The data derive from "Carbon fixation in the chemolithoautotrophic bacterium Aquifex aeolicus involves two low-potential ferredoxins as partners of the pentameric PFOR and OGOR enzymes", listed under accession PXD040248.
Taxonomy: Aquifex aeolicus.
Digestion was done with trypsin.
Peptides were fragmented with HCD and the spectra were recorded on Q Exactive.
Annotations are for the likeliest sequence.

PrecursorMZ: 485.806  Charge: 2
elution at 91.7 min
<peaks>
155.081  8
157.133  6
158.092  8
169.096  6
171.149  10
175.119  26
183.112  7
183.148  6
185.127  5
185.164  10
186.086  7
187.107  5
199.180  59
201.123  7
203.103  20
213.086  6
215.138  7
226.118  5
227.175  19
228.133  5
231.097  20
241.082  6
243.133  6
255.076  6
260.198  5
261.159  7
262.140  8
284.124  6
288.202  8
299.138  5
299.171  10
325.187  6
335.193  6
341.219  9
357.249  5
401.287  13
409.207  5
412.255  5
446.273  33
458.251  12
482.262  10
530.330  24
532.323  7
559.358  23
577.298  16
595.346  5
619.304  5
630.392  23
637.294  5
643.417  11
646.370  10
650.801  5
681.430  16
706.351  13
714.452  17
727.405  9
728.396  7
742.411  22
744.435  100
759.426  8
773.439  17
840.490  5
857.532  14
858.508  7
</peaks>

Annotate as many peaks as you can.
175.12	y1 +R
446.27	y4 +SIA
559.36	y5 +I
630.39	y6 +A
744.44	y7 +N
227.18	b2 +LL
341.22	b3 +N
412.26	b4 +A
158.09	y1-NH3
727.41	y7-NH3
840.49	y8-NH3
595.35	b6-NH3
199.18	a2
157.13	int AI-CO
183.11	int IS-H2O
185.13	int AI
186.09	int NA
201.12	int IS
228.13	int LN
299.17	int LNA

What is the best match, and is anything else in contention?
LLNAISIAR
Match confidence: near certain

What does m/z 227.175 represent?
m/z 227.175 = b2; the first 2 residues (LL), charge 1+.